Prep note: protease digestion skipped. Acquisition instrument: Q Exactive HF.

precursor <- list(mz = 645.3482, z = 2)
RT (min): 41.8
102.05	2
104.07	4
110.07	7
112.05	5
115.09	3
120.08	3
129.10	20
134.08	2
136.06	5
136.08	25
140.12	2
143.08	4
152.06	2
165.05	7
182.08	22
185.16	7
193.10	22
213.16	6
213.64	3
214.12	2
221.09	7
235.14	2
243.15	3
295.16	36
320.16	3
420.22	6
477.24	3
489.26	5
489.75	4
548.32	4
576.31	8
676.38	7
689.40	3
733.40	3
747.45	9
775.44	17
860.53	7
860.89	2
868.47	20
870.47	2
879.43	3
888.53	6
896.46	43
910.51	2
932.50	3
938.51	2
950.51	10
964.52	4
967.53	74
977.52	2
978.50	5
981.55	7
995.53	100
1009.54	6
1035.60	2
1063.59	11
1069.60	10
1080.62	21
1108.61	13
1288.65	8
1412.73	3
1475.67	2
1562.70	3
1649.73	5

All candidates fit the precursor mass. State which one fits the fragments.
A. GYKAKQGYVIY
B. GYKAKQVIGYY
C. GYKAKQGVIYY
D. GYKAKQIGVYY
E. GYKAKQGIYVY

A, namely GYKAKQGYVIY.

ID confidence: 99%
Identified fragments:
182.08	y1
295.16	y2
870.47	y7
1069.60	y9
221.09	b2
420.22	b4
548.32	b5
676.38	b6
733.40	b7
896.46	b8
995.53	b9
1108.61	b10
879.43	b8-NH3
977.52	b9-H2O
978.50	b9-NH3
489.26	b9-H2O 2+
489.75	b9-NH3 2+
193.10	a2
868.47	a8
967.53	a9
1080.62	a10
185.16	int(VI-CO)
213.16	int(VI)
320.16	int(GYV)
477.24	int(KQGY)
136.08	imm(Y)